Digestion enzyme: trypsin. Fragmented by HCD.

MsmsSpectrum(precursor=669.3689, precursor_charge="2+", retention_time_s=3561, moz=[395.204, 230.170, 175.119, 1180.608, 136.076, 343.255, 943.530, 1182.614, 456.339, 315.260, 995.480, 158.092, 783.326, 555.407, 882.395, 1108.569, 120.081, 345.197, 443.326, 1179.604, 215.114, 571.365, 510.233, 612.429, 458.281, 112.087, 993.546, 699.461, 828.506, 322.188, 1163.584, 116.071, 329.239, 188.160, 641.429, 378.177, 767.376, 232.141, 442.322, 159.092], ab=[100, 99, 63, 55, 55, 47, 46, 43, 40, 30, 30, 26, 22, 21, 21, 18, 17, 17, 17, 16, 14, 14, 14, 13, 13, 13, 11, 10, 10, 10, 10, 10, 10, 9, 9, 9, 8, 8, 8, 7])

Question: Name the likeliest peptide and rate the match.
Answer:
1. [TMT6plex]-LLVGSEDYGR: confident

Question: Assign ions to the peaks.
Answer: 395.204 (y3) | 230.170 (intact tag) | 175.119 (y1) | 136.076 (Imm-Y) | 343.255 (b1) | 943.530 (b7) | 456.339 (b2) | 315.260 (a1) | 995.480 (y9) | 158.092 (y1-17) | 783.326 (y7) | 555.407 (b3) | 882.395 (y8) | 215.114 (y2-17) | 510.233 (y4) | 612.429 (b4) | 112.087 (Imm-R-17) | 699.461 (b5) | 828.506 (b6) | 378.177 (y3-17) | 232.141 (y2)

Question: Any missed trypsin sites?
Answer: Zero.

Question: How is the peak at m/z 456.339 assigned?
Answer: The peak at m/z 456.339 is assigned to b2, which represents the first 2 residues (LL), charge 1+.

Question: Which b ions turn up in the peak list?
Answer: b1, b2, b3, b4, b5, b6 and b7.